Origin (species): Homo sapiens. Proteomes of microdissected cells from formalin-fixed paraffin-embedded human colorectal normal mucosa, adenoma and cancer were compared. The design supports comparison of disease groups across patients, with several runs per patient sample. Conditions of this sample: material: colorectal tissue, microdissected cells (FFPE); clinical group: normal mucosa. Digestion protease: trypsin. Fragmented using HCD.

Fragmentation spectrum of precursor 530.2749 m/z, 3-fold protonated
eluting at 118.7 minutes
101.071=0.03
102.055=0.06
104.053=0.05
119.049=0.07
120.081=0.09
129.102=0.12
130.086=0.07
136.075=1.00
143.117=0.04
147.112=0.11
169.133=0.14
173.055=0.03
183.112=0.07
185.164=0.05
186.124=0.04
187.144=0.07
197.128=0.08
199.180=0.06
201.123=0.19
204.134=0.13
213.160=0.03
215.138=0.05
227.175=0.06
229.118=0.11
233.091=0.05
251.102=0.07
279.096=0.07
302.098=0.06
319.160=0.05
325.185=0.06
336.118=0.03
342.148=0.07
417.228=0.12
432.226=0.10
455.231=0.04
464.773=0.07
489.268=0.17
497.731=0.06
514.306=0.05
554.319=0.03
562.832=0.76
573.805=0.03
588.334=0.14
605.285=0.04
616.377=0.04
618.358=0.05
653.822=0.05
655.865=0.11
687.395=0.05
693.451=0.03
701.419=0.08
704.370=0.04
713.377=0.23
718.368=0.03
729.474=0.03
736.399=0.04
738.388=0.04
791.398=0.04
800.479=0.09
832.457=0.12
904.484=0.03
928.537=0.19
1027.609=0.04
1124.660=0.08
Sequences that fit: {"YN(+0.98)GEPVQIRVPMGK": "99%"}
Modified residues: deamidation on N2
Matched intensity: 64%
Precursor neutral mass: 1587.803 Da
Order not shown by the fragments: R9-V10, P11-M12
Annotation:
m/z 147.11: y1 +K
m/z 204.13: y2 +G
m/z 432.23: y4 +PM
m/z 687.40: y6 +RV
m/z 800.48: y7 +I
m/z 928.54: y8 +Q
m/z 464.77: y8^2+
m/z 1027.61: y9 +V
m/z 514.31: y9^2+
m/z 1124.66: y10 +P
m/z 562.83: y10^2+
m/z 655.87: y12^2+ +GE
m/z 713.38: y13^2+ +N(+0.98)
m/z 279.10: b2 +YN(+0.98)
m/z 336.12: b3 +G
m/z 129.10: y1-H2O
m/z 130.09: y1-NH3
m/z 186.12: y2-H2O
m/z 554.32: y10-NH3^2+
m/z 704.37: y13-H2O^2+
m/z 251.10: a2
m/z 169.13: int PV-CO
m/z 173.06: int N(+0.98)G
m/z 197.13: int PV
m/z 302.10: int N(+0.98)GE
m/z 325.19: int PVQ
m/z 101.07: imm(Q)
m/z 102.06: imm(E)
m/z 104.05: imm(M)
m/z 136.08: imm(Y)